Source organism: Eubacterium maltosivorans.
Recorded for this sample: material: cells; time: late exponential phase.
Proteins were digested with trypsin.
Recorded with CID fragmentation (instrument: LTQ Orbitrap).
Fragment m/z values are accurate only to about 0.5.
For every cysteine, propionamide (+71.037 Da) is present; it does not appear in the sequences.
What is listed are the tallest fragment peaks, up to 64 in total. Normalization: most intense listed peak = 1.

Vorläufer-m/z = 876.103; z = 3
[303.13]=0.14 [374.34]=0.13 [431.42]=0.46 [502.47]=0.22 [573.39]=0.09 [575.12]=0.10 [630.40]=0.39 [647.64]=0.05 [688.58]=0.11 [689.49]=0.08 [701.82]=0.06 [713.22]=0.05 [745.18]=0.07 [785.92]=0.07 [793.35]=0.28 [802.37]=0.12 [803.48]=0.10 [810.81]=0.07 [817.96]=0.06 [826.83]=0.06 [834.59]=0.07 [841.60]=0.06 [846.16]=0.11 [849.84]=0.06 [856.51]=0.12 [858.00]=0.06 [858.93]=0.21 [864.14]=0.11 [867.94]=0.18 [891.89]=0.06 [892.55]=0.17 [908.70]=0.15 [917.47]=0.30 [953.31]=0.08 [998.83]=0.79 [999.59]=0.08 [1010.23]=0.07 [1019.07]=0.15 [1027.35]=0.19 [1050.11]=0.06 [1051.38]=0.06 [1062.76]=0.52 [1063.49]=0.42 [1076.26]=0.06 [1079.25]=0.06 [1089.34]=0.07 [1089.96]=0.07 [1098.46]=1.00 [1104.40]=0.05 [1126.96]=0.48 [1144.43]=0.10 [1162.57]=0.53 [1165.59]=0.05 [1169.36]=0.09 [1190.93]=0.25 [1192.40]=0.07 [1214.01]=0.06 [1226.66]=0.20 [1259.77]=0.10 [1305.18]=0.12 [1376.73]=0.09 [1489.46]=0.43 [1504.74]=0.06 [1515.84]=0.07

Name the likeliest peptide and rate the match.
* IGGTFVQSESEVAAINMVYGAAGAGAR [0.99]

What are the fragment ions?
b22++	1098.46
b19++	998.83
b24++	1162.57
b21++	1062.76
b23++	1126.96
y5	431.42
y8	630.40
b18++	917.47
y9	793.35
y6	502.47
b17-H2O++	858.93
b26++	1226.66
b17++	867.94
y10	892.55
b18-H2O++	908.70
y3	303.13
y4	374.34
b14	1376.73
y7	573.39
y22++	1076.26

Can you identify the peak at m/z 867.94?
Ion: b17++. m/z: 867.94. Corresponds to the first 17 residues (IGGTFVQSESEVAAINM), charge 2+.

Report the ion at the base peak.
The ion at m/z 1098.46 is b22++, corresponding to the first 22 residues (IGGTFVQSESEVAAINMVYGAA), charge 2+.

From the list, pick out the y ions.
y3, y4, y5, y6, y7, y8, y9, y10 and y22.